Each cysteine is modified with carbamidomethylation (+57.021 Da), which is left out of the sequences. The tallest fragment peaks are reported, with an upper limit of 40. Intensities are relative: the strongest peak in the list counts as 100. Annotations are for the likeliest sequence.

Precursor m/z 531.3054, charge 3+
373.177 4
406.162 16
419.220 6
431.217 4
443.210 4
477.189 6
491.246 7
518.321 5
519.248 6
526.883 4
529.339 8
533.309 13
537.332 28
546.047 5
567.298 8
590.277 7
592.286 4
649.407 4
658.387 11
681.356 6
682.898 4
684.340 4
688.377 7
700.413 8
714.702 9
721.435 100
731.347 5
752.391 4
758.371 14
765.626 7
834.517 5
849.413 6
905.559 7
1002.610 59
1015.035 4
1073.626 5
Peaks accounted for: y7 721.435, y8 +I 834.517, y9 +A 905.559, y10 +P 1002.610, y11 +A 1073.626, y11++ 537.332, y13++ +EI 658.387, b3 +FEE 406.162, b4 +I 519.248, b5 +A 590.277, b7 +PA 758.371, a4 491.246, int EEIA 443.210
Peptide candidates:
1) FEEIAPAIPAHLVGK [0.99]
Modified residues: none
Elemental formula: C75H118N18O20
Calculated mass: 1590.8770 Da
Precursor mass error: +10.9 ppm
Source protein: C2 domain-containing protein (P43SY_006067, A0AAD5LHI0)
Measured neutral mass: 1590.894 Da
Residues whose order the peaks leave open: F1-E2, P9-K15

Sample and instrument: Derived from Pythium sp. PV So7. Recorded for this sample: strain: Pi-S; material: cell-free culture filtrate; medium: Sabouraud dextrose broth; time: 7 days; treatment: 37 °C (body temperature). The protease used was trypsin. These spectra were measured on Bruker Daltonics micrOTOF series.